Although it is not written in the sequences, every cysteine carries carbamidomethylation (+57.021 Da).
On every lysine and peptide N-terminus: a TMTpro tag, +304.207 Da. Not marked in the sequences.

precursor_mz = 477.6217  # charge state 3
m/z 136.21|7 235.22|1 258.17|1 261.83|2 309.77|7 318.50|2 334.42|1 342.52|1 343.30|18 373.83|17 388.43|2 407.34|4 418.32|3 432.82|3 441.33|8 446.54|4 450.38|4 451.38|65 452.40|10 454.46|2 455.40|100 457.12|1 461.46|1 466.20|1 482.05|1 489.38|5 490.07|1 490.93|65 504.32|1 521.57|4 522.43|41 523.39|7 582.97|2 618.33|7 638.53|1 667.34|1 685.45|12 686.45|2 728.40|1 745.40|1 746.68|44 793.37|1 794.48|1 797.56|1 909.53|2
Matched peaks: 451.38 = y1+ | 522.43 = y2+ | 261.83 = y2++ | 685.45 = y3+ | 343.30 = y3++ | 407.34 = y4++ | 418.32 = b1+ | 489.38 = b2+ | 618.33 = b3+ | 309.77 = b3++ | 373.83 = b4++ | 909.53 = b5+ | 455.40 = b5++ | 490.93 = b6++ | 446.54 = b5-H2O++ | 136.21 = immonium Y | 452.40 = y1+ isotope | 523.39 = y2+ isotope | 686.45 = y3+ isotope
Possible sequences:
1. LAEQYAK (prob. 90%)
PTMs: only the fixed ones | Monoisotopic mass: 1429.8426 Da | Error: +0.5 ppm | Bonds covered: 6 of 6 | Order not fixed by the main ion series: none

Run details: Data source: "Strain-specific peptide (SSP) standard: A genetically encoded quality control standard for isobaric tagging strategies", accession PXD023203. The sample material stems from Mus musculus. Conditions of this sample: material: liver; mixed channels: liver from 8 mouse strains (129S1/SvImJ, A/J, C57BL/6J, CAST/EiJ, NOD/ShiLtJ, NZO/HlLtJ, PWK/PhJ, WSB/EiJ). enzyme=trypsin. Fragmentation by CID; spectra measured on Orbitrap Eclipse. Low-resolution MS/MS; allow 0.5 m/z on fragment masses.